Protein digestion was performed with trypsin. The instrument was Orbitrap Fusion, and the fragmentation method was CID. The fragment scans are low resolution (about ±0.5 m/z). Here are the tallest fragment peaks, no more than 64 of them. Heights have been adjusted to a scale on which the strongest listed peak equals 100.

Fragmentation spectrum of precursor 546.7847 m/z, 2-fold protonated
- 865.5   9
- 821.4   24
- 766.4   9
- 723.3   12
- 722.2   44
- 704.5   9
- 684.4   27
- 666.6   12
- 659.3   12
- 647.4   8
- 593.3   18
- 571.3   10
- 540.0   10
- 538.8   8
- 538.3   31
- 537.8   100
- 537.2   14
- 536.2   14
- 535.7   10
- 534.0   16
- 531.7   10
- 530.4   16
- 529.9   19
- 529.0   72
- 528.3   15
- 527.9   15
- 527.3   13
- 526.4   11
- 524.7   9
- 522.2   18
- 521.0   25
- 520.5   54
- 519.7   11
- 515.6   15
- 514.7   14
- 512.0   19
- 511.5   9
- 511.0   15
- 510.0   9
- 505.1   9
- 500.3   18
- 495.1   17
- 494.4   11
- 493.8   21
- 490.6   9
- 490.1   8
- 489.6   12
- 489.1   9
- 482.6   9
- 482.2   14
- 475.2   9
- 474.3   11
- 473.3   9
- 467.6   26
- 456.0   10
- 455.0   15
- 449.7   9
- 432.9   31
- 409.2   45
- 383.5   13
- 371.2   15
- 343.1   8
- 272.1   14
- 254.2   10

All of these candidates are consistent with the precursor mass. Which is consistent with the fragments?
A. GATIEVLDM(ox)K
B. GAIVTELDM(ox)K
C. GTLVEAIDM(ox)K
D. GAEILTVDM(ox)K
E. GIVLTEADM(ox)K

C.

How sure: 0.99
Peak labels:
* 254.2 = b3-18
* 272.1 = b3
* 371.2 = b4
* 409.2 = y3
* 500.3 = b5
* 522.2 = y4
* 537.8 = p-18^2
* 571.3 = b6
* 593.3 = y5
* 684.4 = b7
* 722.2 = y6
* 723.3 = y6+i
* 821.4 = y7